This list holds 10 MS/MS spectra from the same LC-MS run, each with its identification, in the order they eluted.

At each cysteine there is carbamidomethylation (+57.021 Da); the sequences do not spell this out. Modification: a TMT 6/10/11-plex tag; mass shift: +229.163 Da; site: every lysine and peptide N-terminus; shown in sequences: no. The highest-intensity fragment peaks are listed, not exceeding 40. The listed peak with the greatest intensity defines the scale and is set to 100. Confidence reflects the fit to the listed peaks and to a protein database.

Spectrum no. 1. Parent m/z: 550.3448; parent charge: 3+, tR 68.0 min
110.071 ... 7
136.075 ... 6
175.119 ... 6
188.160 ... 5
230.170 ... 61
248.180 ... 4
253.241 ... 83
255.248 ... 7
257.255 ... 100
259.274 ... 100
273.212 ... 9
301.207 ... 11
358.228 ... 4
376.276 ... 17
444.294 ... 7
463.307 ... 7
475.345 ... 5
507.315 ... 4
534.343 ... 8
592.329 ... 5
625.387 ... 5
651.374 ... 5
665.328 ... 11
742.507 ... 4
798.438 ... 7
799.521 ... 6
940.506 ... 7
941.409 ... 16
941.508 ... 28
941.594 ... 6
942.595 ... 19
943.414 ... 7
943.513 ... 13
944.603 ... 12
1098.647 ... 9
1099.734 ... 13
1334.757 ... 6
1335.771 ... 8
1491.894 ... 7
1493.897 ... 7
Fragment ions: tag ion 230.170 | y(1) 376.276 | y(2) 463.307 | y(3) 534.343 | b(6)-NH3 1098.647
Plausible peptides:
1. DKTALQASK (confidence 90%)
Calculated monoisotopic mass: 1648.0128 Da
Precursor mass error: -0.1 ppm
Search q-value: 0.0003
Protein's organism: Mytilus galloprovincialis

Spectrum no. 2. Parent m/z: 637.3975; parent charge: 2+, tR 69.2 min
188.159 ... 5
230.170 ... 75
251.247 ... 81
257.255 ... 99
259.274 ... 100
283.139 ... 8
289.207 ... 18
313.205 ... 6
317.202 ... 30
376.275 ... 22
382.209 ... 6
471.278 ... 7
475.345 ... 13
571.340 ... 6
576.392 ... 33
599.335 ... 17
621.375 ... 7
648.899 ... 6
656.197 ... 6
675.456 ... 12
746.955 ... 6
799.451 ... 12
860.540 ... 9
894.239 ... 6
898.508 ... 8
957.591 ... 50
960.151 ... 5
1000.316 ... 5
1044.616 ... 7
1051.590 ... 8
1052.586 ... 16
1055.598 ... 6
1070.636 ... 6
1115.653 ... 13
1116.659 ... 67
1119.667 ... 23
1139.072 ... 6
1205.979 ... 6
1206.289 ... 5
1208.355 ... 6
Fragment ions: tag ion 230.170 | int PGQ 283.139 | a(1) 289.207 | b(1) 317.202 | y(1) 376.275 | int PGQV 382.209 | b(3) 471.278 | y(2) 475.345 | a(4) 571.340 | y(3) 576.392 | b(4) 599.335 | y(4) 675.456 | b(6) 799.451 | y(6) 860.540 | y(7) 957.591
Plausible peptides:
1. SPGQVTVK (confidence 99%)
Calculated monoisotopic mass: 1272.7807 Da
Precursor mass error: -0.2 ppm
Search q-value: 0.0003

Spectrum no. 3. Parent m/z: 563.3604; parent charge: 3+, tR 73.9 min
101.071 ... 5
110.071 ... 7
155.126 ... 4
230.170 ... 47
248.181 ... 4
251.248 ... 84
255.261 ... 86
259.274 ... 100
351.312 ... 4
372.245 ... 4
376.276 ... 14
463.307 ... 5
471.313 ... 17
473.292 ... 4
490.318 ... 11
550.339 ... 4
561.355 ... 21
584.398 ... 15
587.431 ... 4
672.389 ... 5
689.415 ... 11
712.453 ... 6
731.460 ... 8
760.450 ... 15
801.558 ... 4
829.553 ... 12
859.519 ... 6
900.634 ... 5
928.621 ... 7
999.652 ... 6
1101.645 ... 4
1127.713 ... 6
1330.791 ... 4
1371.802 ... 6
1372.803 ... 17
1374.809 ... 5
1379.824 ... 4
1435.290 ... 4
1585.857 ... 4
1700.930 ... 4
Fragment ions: Imm-Q 101.071 | tag ion 230.170 | y(1) 376.276 | y(2)-NH3 473.292 | y(2) 490.318 | y(3) 561.355 | b(1) 587.431 | y(4)-NH3 672.389 | y(4) 689.415 | y(5) 760.450 | a(3) 801.558 | b(3) 829.553 | y(6) 859.519 | b(4) 928.621 | b(5) 999.652 | y(8) 1101.645 | b(6) 1127.713
Plausible peptides:
1. KLEVAQANK (confidence 99%)
Calculated monoisotopic mass: 1687.0601 Da
Precursor mass error: -0.4 ppm
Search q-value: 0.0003

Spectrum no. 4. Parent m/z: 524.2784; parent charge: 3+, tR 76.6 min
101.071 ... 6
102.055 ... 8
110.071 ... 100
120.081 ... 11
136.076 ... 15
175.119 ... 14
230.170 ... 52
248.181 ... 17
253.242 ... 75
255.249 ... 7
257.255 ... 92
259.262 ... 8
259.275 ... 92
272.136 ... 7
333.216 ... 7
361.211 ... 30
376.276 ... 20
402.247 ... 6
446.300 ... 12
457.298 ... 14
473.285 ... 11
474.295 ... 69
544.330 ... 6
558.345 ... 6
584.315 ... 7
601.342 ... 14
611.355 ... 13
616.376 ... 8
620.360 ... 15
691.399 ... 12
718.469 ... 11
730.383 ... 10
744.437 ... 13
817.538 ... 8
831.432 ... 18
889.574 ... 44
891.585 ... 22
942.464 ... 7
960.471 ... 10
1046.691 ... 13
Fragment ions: Imm-Q 101.071 | Imm-E 102.055 | Imm-H 110.071 | y(1) 175.119 | tag ion 230.170 | y(2)-NH3 272.136 | a(1) 333.216 | b(1) 361.211 | y(3) 402.247 | a(2) 446.300 | y(4) 473.285 | b(2) 474.295 | y(5)-NH3 584.315 | y(5) 601.342 | b(3) 611.355 | y(6) 730.383 | y(7) 831.432 | y(8)-H2O 942.464 | y(8) 960.471
Plausible peptides:
1. MLHETEQALNR (confidence 99%)
Calculated monoisotopic mass: 1569.8136 Da
Precursor mass error: -0.2 ppm
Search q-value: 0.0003
Protein's organism: Mytilus galloprovincialis

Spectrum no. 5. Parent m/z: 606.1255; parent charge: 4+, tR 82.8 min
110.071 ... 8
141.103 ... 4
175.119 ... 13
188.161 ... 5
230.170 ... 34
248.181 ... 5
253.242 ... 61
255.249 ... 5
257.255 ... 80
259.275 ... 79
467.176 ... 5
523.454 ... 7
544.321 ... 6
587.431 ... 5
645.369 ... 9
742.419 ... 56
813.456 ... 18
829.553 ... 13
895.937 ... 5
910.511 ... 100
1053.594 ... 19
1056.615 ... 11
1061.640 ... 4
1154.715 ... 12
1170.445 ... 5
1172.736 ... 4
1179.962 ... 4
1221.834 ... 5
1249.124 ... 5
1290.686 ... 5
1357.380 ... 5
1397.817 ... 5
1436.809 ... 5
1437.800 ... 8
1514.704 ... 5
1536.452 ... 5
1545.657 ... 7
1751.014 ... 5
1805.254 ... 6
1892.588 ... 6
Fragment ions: y(1) 175.119 | tag ion 230.170 | y(6) 544.321 | b(1) 587.431 | y(7) 645.369 | y(8) 742.419 | y(9) 813.456 | b(3) 829.553 | y(10) 910.511 | b(6) 1154.715
Plausible peptides:
1. KIEPVEKPAPTGAAAVR (confidence 99%)
Calculated monoisotopic mass: 2420.4724 Da
Precursor mass error: +0.2 ppm
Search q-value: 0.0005
Protein's organism: Mytilus galloprovincialis

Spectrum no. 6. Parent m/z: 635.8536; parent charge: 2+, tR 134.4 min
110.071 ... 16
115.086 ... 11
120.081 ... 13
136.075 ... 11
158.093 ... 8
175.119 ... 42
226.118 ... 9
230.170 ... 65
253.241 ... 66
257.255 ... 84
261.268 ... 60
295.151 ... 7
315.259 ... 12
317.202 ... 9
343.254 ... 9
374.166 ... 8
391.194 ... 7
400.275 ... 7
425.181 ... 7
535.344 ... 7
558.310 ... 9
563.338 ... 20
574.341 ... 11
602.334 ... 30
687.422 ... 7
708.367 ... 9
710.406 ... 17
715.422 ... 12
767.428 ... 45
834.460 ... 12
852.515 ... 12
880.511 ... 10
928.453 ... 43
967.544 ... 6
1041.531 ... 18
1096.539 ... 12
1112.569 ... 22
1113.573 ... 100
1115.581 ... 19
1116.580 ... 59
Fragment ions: Imm-F 120.081 | Imm-Y 136.075 | y(1)-NH3 158.093 | y(1) 175.119 | tag ion 230.170 | a(1) 315.259 | b(1) 343.254 | y(3)-NH3 374.166 | y(3) 391.194 | b(2) 400.275 | int GYFG 425.181 | a(3) 535.344 | b(3) 563.338 | y(6) 708.367 | b(4) 710.406 | b(5) 767.428 | a(6) 852.515 | b(6) 880.511 | y(8) 928.453 | b(7) 967.544
Plausible peptides:
1. IGYFGLSER (confidence 99%)
Calculated monoisotopic mass: 1269.6920 Da
Precursor mass error: +0.5 ppm
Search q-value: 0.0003
Protein's organism: Mytilus galloprovincialis
Likely interfering peptide: SPSTLPQELYVFHR, 3+, precursor 635.01. Ions: y(4) 558.310 | b(4) 602.334 | b(5) 715.422 | y(6) 834.460

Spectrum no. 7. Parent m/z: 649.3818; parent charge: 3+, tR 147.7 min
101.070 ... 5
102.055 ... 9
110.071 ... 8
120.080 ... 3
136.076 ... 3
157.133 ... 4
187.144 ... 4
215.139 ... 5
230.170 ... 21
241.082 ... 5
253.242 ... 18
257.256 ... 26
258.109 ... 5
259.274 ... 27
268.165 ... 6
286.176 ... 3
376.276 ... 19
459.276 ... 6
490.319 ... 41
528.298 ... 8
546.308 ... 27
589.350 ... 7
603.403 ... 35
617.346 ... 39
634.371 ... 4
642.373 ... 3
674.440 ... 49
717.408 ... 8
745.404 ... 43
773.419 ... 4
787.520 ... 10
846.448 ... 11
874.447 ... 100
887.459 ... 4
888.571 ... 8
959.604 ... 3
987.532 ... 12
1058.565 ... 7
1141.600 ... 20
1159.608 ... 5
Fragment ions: Imm-Q 101.070 | Imm-E 102.055 | int TI-CO 187.144 | int TI 215.139 | tag ion 230.170 | int QE 258.109 | int LAT-H2O 268.165 | int LAT 286.176 | y(1) 376.276 | b(3) 459.276 | y(2) 490.319 | b(4)-H2O 528.298 | b(4) 546.308 | a(5) 589.350 | y(3) 603.403 | b(5) 617.346 | y(4) 674.440 | a(6) 717.408 | b(6) 745.404 | y(5) 787.520 | a(7) 846.448 | b(7) 874.447 | y(6) 888.571 | y(7) 959.604 | b(8) 987.532 | b(9) 1058.565 | b(10)-H2O 1141.600 | b(10) 1159.608
Plausible peptides:
1. GATSAQELATIAINK (confidence 99%)
Calculated monoisotopic mass: 1945.1250 Da
Precursor mass error: -0.7 ppm
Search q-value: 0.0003
Protein's organism: Mytilus galloprovincialis

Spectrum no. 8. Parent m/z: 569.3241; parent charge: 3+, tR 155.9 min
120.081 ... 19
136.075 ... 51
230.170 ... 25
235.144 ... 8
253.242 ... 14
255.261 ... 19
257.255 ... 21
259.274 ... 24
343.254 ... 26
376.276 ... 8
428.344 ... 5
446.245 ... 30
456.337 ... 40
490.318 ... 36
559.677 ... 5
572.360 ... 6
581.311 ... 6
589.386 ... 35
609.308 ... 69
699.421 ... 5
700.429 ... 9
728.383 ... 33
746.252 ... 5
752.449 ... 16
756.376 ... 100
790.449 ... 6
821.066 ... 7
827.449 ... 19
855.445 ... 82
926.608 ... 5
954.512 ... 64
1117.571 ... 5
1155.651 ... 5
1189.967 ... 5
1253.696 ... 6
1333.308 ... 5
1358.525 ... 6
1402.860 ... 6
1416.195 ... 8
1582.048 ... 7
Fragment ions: Imm-F 120.081 | Imm-Y 136.075 | tag ion 230.170 | y(1) 376.276 | b(2) 446.245 | y(2) 490.318 | y(3)-NH3 572.360 | a(3) 581.311 | y(3) 589.386 | b(3) 609.308 | a(4) 728.383 | y(4) 752.449 | b(4) 756.376 | a(5) 827.449 | b(5) 855.445 | b(6) 954.512 | b(7) 1117.571
Plausible peptides:
1. TDYFVVYVNK (confidence 99%)
Calculated monoisotopic mass: 1704.9493 Da
Precursor mass error: +0.7 ppm
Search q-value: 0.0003
Protein's organism: Mytilus galloprovincialis

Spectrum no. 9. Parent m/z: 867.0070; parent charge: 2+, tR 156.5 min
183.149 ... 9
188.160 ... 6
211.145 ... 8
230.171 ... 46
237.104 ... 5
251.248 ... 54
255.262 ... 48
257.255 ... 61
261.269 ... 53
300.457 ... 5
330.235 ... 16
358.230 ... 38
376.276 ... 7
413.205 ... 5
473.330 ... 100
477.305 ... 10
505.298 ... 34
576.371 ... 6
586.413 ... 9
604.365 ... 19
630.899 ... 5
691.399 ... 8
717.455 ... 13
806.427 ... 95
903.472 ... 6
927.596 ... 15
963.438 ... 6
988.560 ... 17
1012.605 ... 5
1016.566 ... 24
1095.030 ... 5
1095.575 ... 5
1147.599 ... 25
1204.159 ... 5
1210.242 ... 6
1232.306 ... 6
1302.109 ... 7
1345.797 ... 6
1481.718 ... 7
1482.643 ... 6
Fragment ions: int PI-CO 183.149 | int PI 211.145 | tag ion 230.171 | a(1) 330.235 | b(1) 358.230 | y(1) 376.276 | int SDPI 413.205 | y(2) 473.330 | a(2) 477.305 | b(2) 505.298 | a(3) 576.371 | y(3) 586.413 | b(3) 604.365 | b(4) 691.399 | y(4) 717.455 | b(5) 806.427 | b(6) 903.472 | y(6) 927.596 | b(7) 1016.566 | b(8) 1147.599
Plausible peptides:
1. QFVSDPIMIPK (confidence 99%)
Calculated monoisotopic mass: 1731.9999 Da
Precursor mass error: -0.3 ppm
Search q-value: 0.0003
Protein's organism: Mytilus galloprovincialis

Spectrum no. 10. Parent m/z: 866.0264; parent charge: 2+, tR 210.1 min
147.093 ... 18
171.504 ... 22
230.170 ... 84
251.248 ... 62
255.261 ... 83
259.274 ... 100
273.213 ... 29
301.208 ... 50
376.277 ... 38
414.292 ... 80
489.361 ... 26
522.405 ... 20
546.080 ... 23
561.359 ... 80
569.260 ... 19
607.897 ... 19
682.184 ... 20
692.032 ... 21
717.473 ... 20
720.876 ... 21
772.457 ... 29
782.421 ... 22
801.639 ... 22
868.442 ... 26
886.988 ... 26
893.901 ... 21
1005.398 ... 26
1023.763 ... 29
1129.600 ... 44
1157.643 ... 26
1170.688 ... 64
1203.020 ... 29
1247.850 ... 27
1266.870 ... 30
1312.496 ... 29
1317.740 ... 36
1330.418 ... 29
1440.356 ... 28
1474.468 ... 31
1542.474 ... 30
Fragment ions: tag ion 230.170 | a(1) 273.213 | b(1) 301.208 | y(1) 376.277 | b(2) 414.292 | y(2) 489.361 | b(3) 561.359 | int PNIED 569.260 | y(4) 717.473 | b(5) 772.457 | b(8) 1129.600 | y(8) 1170.688
Plausible peptides:
1. ALFPNIEDILK (confidence 99%)
Calculated monoisotopic mass: 1730.0384 Da
Precursor mass error: -0.1 ppm
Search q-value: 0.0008
Protein's organism: Mytilus galloprovincialis

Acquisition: Sample from Mytilus galloprovincialis. Sample conditions: run type: fraction series; material: gills; mixed conditions: control, solvent control (acetone) and TDCPP 10 µg/L at 7 and 28 days; extract: high pH reversed-phase peptide fraction; fraction: fraction 6. The proteins underwent trypsin digestion. The instrument was LTQ Orbitrap Elite.